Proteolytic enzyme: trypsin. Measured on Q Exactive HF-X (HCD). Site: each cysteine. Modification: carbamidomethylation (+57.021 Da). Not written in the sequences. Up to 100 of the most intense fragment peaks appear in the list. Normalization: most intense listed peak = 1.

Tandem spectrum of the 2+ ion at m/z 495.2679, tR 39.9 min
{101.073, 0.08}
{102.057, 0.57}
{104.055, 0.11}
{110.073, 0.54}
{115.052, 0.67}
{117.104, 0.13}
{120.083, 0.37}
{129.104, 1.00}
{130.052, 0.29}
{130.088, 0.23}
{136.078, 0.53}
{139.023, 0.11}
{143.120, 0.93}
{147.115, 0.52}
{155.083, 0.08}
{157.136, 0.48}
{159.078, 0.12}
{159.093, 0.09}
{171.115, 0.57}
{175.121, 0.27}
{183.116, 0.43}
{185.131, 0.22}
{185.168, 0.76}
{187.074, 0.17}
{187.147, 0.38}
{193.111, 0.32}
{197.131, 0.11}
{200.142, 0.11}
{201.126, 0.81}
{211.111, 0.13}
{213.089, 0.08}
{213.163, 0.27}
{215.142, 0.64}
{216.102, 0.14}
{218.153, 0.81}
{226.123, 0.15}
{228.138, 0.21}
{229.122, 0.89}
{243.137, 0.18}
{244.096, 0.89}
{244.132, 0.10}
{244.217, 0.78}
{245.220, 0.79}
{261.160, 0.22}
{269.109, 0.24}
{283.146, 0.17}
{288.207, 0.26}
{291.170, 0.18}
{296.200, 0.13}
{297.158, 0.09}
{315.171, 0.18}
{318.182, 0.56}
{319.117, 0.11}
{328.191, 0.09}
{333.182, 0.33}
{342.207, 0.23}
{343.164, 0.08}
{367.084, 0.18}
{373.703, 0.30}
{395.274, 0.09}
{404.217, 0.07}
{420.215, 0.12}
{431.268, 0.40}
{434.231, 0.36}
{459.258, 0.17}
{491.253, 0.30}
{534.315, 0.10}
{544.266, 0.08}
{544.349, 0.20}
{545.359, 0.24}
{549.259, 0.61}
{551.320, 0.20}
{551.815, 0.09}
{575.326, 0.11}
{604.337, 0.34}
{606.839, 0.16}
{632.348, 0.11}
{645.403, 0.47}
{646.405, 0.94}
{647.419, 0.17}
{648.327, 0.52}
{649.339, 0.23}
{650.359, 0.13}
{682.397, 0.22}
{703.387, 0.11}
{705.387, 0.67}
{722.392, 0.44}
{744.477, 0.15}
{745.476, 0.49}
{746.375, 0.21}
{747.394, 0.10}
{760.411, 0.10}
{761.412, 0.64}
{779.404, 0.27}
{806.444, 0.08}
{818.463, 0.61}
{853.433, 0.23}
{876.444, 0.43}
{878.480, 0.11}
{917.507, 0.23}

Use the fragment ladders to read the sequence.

With a charge of 2+, the precursor at m/z 495.2679 amounts to 988.521 Da as a neutral molecule.

y ions: C-terminus first, starting mass water plus a proton (19.018):
y1 147.115: +128.097 = K
y2 218.153: +71.038 = A
y3 333.182: +115.029 = a mass that would fit D
y4 434.231: +101.049 = T
y5 549.259: +115.028 = D
y6 648.327: +99.068 = V
y7 761.412: +113.085 = L/I
y8 876.444: +115.032 = D
Going from the last y ion to the whole peptide (MH+): 113.08 = L/I

The b ions, taken from the N-terminus, build up from a proton (1.007):
b2 229.122: +228.115 = a gap that could be D + L/I, or E + V
b3 342.207: +113.085 = L/I

Putting the steps together: LDLVDT(115.029 Da)AK. This is not a full sequence. Each L may be isoleucine.

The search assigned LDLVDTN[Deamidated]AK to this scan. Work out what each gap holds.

Gap 115.029 -> N[Deamidated] (115.027)
Total: 988.508 Da calculated, 988.521 Da from the precursor.

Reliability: confident
Fragment ions:
147.115,y1
218.153,y2
333.182,y3
434.231,y4
549.259,y5
648.327,y6
761.412,y7
876.444,y8
229.122,b2
342.207,b3
129.104,y1-H2O
130.088,y1-NH3
200.142,y2-H2O
315.171,y3-H2O
211.111,b2-H2O
201.126,a2
328.191,DLV internal